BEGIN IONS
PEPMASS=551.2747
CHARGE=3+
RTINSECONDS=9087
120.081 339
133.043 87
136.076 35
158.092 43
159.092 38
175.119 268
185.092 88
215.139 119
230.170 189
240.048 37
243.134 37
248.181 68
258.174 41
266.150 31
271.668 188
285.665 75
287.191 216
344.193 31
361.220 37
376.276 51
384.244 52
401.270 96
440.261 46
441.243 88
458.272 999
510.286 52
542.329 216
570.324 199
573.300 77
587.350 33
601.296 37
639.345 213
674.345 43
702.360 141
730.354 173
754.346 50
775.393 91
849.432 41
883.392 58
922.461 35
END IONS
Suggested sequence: (tmt)-GPWC(cam)FTTDPSVR
Est. probability: 0.99
Not ruled out: nothing close
Modified residues: a TMT 6/10/11-plex tag on the N-terminus and carbamidomethylation on C4
Formula: C71[13C]4H111N18[15N]O21S
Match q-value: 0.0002
Order taken from the database: S10-V11
Assignments:
175.12,y1
361.22,y3
458.27,y4
573.30,y5
674.35,y6
775.39,y7
922.46,y8
287.19,b1
384.24,b2
570.32,b3
730.35,b4
158.09,y1-NH3
344.19,y3-NH3
440.26,y4-H2O
441.24,y4-NH3
542.33,a3
702.36,a4
185.09,internal-PS
120.08,F immonium
133.04,C(cam) immonium
159.09,W immonium
230.17,whole tag

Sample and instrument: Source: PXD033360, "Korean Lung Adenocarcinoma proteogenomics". The sample derives from Homo sapiens. Experimental condition: material: lung tissue; clinical group: never-smoker lung adenocarcinoma without EGFR or ALK alteration; extract: tryptic peptides, high-pH reversed-phase fraction, global proteome; fraction: 10. Protease for the digest: trypsin. MS2 spectra: HCD, acquired on Q Exactive.